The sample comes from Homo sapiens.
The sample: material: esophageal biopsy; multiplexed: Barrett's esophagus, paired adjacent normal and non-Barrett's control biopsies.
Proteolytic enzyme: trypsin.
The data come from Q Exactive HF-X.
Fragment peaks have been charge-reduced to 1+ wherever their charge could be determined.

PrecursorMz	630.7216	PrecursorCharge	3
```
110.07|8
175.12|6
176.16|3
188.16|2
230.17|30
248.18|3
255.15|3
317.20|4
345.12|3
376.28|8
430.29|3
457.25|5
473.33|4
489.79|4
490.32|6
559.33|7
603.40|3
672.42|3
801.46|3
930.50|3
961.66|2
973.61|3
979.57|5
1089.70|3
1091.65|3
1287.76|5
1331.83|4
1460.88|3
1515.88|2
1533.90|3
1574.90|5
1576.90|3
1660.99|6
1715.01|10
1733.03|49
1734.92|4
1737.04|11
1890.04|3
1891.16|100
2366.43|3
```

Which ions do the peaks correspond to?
{"y1 +K(+229.16)": 376.28, "y2 +N": 490.32, "y3 +I": 603.40, "y5 +EK(+229.16)": 1089.70, "y7 +IE": 1331.83, "y8 +E": 1460.88, "b1 +(+229.16)-S": 317.20, "b2 +L": 430.29, "b3 +E": 559.33, "b4 +I": 672.42, "b5 +E": 801.46, "b6 +E": 930.50, "b7 +K(+229.16)": 1287.76, "intact tag": 230.17}

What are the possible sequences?
(+229.16)-SLEIEEK(+229.16)INK(+229.16)
Confidence in the match: 0.99

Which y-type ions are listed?
y1, y2, y3, y5, y7 and y8.

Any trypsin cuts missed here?
1, after K7.

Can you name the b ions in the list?
b1, b2, b3, b4, b5, b6 and b7.

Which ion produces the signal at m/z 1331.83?
m/z 1331.83 is due to y7, that is, the last 7 residues (IEEKINK), charge 1+.